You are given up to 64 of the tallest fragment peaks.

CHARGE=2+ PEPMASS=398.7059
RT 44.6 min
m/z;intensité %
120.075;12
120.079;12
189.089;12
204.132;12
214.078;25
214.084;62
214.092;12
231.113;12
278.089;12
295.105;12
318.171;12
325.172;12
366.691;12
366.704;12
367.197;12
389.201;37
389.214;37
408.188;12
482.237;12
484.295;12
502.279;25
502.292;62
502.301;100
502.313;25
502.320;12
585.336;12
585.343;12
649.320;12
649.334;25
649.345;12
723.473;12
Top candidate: FM(ox)LANGK
Certainty: secure, 99%
Runners-up: nothing close
Elemental formula: C35H57N9O10S | Theoretical neutral mass: 795.3949 Da | Error: +2.9 ppm | Explained intensity: 39% | Cleavages seen: 5 of 6 | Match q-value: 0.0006 | Source protein: Guanosine nucleotide diphosphate dissociation inhibitor (CHLRE_09g388467v5, A8J146) | Protein positions: 79-85 | Species: Chlamydomonas reinhardtii | Precursor neutral mass: 795.397 Da
Ion assignments: 120.079 is F immonium; 204.132 is y2; 231.113 is b2-CH4SO; 318.171 is y3; 325.172 is y6²⁺; 366.704 is p-CH4SO²⁺; 389.214 is y4; 408.188 is b3; 502.301 is y5; 585.336 is y6-CH4SO; 649.334 is y6

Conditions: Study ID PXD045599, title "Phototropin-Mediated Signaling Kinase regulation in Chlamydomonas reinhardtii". The sample analysed here came from Chlamydomonas reinhardtii. Enzyme: trypsin. The measurements were made on TripleTOF 5600.